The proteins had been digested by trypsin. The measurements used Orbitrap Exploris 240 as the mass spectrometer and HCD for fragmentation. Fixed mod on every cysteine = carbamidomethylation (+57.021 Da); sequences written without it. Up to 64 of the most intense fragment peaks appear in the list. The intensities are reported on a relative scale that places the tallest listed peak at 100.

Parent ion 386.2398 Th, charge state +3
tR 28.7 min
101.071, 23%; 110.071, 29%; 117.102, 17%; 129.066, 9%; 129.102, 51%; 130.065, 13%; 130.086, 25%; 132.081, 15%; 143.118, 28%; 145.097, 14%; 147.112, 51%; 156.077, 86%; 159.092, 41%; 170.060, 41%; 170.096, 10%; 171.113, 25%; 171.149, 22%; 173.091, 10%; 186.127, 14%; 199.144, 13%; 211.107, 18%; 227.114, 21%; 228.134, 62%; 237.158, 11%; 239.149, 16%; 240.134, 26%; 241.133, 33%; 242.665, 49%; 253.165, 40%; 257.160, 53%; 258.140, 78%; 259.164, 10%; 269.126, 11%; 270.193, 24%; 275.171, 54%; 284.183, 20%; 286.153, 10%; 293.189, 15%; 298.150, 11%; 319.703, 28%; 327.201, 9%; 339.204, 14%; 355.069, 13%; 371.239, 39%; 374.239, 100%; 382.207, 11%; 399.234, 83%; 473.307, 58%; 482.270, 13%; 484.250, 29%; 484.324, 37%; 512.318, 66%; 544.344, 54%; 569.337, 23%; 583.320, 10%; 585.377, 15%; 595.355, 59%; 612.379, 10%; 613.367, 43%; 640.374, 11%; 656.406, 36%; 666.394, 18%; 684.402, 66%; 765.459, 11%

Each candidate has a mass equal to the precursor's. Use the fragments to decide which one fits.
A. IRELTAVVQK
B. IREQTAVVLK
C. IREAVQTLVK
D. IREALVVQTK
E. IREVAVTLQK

The answer is A. How many b and y ions match? 11 for A, 3 for B, 4 for C, 3 for D and 5 for E.

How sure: high, 99%
Assignments: 147.112: y1 +K, 275.171: y2 +Q, 374.239: y3 +V, 473.307: y4 +V, 237.158: y4²⁺, 544.344: y5 +A, 270.193: b2 +IR, 399.234: b3 +E, 512.318: b4 +L, 613.367: b5 +T, 684.402: b6 +A, 129.102: y1-H2O, 130.086: y1-NH3, 257.160: y2-H2O, 253.165: b2-NH3, 382.207: b3-NH3, 595.355: b5-H2O, 666.394: b6-H2O, 765.459: b7-H2O, 371.239: a3, 484.324: a4, 656.406: a6, 143.118: internal AV-CO, 145.097: internal TA-CO, 171.113: internal AV, 171.149: internal VV-CO, 173.091: internal TA, 199.144: internal VV, 228.134: internal VQ, 327.201: internal VVQ, 101.071: imm. Q